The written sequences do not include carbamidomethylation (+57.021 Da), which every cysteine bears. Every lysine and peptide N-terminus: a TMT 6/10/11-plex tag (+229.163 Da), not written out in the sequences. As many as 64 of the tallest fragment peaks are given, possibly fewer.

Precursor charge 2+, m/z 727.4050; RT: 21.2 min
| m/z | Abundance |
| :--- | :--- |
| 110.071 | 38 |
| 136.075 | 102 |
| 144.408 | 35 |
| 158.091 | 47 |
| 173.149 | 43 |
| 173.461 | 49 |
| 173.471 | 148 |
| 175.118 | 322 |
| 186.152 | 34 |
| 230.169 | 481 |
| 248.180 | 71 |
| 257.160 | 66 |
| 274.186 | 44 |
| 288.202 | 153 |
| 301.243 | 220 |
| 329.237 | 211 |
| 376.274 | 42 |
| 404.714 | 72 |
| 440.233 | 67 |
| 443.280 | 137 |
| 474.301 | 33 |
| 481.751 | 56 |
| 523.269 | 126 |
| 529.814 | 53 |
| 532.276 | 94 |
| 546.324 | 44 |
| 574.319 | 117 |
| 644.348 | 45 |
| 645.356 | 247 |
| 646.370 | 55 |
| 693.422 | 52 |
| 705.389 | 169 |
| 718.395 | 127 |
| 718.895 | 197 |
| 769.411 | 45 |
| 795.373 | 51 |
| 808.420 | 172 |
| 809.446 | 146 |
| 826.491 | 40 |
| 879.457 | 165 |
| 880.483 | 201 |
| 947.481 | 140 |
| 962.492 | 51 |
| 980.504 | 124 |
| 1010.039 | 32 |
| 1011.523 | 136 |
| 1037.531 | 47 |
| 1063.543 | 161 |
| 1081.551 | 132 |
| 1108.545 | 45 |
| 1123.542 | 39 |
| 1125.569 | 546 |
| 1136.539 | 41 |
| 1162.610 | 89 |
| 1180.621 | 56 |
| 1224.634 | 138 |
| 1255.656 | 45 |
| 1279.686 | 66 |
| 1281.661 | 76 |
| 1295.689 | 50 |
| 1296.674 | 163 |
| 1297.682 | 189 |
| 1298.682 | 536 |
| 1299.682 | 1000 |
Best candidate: VNMAYATTVVR
Match probability: 0.99
Close rivals: none
PTMs: only the fixed ones; Molecular formula: C61[13C]4H109N16[15N]O18S; Theoretical neutral mass: 1452.7962 Da; Mass error: -0.5 ppm; Explained intensity: 53%; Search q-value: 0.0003; From protein: P-type Na(+) transporter (CTHT_0030720, G0S451); Organism: Chaetomium thermophilum; Precursor neutral mass: 1452.795 Da; Order not fixed by the main ion series: none
What each peak is: 175.118 -> y1 +R; 274.186 -> y2 +V; 474.301 -> y4 +TV; 809.446 -> y7 +YAT; 880.483 -> y8 +A; 1011.523 -> y9 +M; 1125.569 -> y10 +N; 329.237 -> b1 +V; 443.280 -> b2 +N; 574.319 -> b3 +M; 645.356 -> b4 +A; 808.420 -> b5 +Y; 879.457 -> b6 +A; 980.504 -> b7 +T; 1081.551 -> b8 +T; 1180.621 -> b9 +V; 1279.686 -> b10 +V; 158.091 -> y1-NH3; 257.160 -> y2-NH3; 1108.545 -> y10-NH3; 962.492 -> b7-H2O; 1063.543 -> b8-H2O; 1162.610 -> b9-H2O; 301.243 -> a1; 546.324 -> a3; 718.395 -> precursor-H2O^2; 718.895 -> precursor-NH3^2; 136.075 -> Y immonium; 230.169 -> whole tag

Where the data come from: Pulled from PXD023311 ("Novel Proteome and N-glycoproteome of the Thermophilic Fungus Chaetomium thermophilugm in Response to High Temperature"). Sample from Thermochaetoides thermophila. The sample: strain: CGMCC 3.17990; material: mycelium; medium: CCM medium; time: 3 days growth; temperature: 30, 50 and 55 °C mixed in one TMT set; fraction: 11. Protein cleavage by trypsin. Acquired on Q Exactive Plus with HCD.